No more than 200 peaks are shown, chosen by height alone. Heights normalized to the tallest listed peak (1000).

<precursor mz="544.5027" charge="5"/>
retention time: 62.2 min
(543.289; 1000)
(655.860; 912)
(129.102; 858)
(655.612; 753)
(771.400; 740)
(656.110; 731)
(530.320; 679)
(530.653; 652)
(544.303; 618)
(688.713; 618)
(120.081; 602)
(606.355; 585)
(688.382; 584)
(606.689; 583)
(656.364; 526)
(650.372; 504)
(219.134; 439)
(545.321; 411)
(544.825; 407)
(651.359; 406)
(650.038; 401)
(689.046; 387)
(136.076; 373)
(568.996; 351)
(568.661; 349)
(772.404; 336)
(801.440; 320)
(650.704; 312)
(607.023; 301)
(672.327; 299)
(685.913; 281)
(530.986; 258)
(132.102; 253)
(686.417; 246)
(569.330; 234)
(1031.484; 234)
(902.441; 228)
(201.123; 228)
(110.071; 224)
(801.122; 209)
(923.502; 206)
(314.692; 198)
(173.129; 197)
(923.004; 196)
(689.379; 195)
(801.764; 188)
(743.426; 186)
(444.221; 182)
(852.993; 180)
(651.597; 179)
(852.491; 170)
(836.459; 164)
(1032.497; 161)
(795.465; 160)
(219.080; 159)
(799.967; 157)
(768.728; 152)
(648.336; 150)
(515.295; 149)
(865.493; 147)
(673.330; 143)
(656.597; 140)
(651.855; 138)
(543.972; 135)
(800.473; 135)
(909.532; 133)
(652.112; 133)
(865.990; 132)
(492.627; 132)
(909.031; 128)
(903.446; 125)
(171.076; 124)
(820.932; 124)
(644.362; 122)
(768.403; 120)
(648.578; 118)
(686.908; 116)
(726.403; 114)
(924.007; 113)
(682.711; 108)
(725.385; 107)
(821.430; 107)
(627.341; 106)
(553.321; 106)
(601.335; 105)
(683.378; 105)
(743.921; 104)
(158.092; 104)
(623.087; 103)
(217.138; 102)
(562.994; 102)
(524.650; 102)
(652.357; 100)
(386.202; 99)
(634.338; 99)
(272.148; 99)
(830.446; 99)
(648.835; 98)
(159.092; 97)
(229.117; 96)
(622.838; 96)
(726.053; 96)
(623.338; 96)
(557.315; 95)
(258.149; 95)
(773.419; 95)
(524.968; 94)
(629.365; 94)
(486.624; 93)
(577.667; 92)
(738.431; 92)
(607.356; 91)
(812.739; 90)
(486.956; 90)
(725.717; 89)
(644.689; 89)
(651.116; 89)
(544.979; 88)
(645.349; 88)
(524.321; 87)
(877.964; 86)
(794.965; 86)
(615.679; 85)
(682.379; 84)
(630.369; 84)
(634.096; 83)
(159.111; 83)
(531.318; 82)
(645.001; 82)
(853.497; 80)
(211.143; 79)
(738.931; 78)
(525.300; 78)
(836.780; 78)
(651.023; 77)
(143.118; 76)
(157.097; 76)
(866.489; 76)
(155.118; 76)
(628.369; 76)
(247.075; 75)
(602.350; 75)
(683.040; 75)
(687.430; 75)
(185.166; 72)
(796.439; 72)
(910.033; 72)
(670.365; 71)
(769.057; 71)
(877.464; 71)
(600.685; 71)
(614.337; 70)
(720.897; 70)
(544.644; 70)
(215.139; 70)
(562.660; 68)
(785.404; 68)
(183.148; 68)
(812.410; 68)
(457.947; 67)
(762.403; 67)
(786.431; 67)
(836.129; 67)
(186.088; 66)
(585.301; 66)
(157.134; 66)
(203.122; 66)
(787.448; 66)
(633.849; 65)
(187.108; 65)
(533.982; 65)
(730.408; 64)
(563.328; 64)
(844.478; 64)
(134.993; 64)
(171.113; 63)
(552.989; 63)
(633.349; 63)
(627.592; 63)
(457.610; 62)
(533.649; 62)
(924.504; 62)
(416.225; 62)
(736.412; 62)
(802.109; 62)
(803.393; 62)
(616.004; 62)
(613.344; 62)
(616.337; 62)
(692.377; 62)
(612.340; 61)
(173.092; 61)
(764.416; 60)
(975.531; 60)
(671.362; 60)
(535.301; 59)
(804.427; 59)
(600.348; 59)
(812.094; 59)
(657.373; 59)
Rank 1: VSRAEIDMLDIRAHFKRLYGKSL
Chance of being right: 90%
Modifications: none | Calculated monoisotopic mass: 2717.4799 Da | Error: -1.0 ppm | Explained intensity: 37% | Bonds covered: 12 of 22 | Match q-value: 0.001 | Organism: Homo sapiens | Precursor neutral mass: 2717.477 Da | Order not shown by the fragments: V1-S2, R3-E5, R12-H14, K16-K21
Fragment matches: 110.07 = immonium H, 120.08 = immonium F, 132.10 = y1, 136.08 = immonium Y, 159.11 = a2, 187.11 = b2, 201.12 = y2-H2O, 219.13 = y2, 272.15 = b5²⁺, 386.20 = b7²⁺, 444.22 = internal SRAE, 492.63 = y12³⁺, 530.32 = y13³⁺, 530.65 = y13³⁺+i, 530.99 = y13³⁺+2i, 531.32 = y13³⁺+3i, 568.66 = y14³⁺, 569.00 = y14³⁺+i, 569.33 = internal HFKR, 606.36 = y15³⁺, 606.69 = y15³⁺+i, 607.02 = y15³⁺+2i, 607.36 = y15³⁺+3i, 650.04 = y16³⁺, 650.37 = y16³⁺+i, 650.70 = y16³⁺+2i, 688.38 = y17³⁺, 688.71 = y17³⁺+i, 689.05 = y17³⁺+2i, 689.38 = y17³⁺+3i, 738.43 = y12²⁺, 738.93 = y12²⁺+i, 771.40 = b7, 772.40 = b7+i, 804.43 = b14²⁺, 852.49 = y14²⁺, 852.99 = y14²⁺+i, 853.50 = y14²⁺+2i, 877.96 = b15²⁺, 902.44 = b8, 903.45 = b8+i, 909.03 = y15²⁺, 909.53 = y15²⁺+i, 910.03 = y15²⁺+2i

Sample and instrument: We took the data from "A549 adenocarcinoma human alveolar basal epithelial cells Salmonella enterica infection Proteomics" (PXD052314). Species listed for the study: Escherichia coli and Homo sapiens. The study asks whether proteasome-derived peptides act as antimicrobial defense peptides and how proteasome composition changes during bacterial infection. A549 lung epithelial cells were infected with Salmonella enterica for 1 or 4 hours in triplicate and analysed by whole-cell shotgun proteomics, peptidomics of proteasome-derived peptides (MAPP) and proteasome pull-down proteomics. Experimental condition: strain: A549; material: cells. Sample preparation did not include digestion with a protease. Mass spectrometer: Orbitrap Exploris 480. Fragmentation method: HCD.